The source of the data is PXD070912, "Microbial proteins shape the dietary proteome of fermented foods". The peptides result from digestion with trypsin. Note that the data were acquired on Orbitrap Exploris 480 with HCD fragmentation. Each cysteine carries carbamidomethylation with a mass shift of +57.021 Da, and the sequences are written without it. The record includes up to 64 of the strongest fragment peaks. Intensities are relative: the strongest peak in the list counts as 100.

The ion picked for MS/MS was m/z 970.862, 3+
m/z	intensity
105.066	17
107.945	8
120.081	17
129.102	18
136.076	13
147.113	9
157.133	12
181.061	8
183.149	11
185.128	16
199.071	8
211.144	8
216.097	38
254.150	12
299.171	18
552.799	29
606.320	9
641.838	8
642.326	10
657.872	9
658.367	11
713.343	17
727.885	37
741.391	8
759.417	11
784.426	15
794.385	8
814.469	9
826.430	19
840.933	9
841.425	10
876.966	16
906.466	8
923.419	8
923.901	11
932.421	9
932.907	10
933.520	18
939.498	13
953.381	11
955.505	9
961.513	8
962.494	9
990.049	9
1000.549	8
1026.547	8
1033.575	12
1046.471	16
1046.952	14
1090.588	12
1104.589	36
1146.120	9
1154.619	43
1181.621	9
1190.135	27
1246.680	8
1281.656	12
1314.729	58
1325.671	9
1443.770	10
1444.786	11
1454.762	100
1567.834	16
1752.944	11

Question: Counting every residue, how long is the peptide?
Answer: 27 residues long.

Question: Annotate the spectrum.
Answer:
| m/z | ion |
|---|---|
| 147.113 | y1 |
| 759.417 | y6 |
| 1000.549 | y8 |
| 1454.762 | y12 |
| 727.885 | y12²⁺ |
| 1567.834 | y13 |
| 784.426 | y13²⁺ |
| 1752.944 | y15 |
| 876.966 | y15²⁺ |
| 990.049 | y17²⁺ |
| 1033.575 | y18²⁺ |
| 1090.588 | y19²⁺ |
| 1154.619 | y21²⁺ |
| 1190.135 | y22²⁺ |
| 1246.680 | y23²⁺ |
| 129.102 | y1-H2O |
| 606.320 | y10-NH3²⁺ |
| 1181.621 | y22-NH3²⁺ |
| 254.150 | b3-CH4SO |
| 642.326 | b7-H2O |
| 157.133 | internal-LA-CO |
| 183.149 | internal-LP-CO |
| 185.128 | internal-LA |
| 211.144 | internal-LP |
| 299.171 | internal-LNA |
| 120.081 | immonium F |

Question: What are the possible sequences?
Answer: M[Oxidation]IGTLAGANSLLNALPEEVIQHTFNLK
Conf.: highly likely, 90%
Other candidates: none found

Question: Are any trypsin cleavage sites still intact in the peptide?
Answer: None present.

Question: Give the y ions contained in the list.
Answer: y1, y6, y8, y12, y13, y15, y17, y18, y19, y21, y22 and y23.

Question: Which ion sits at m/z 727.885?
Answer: m/z 727.885, ion y12²⁺, the last 12 residues (PEEVIQHTFNLK), charge 2+.

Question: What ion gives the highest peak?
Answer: The peak at m/z 1454.762 is assigned to y12, which represents the last 12 residues (PEEVIQHTFNLK), charge 1+.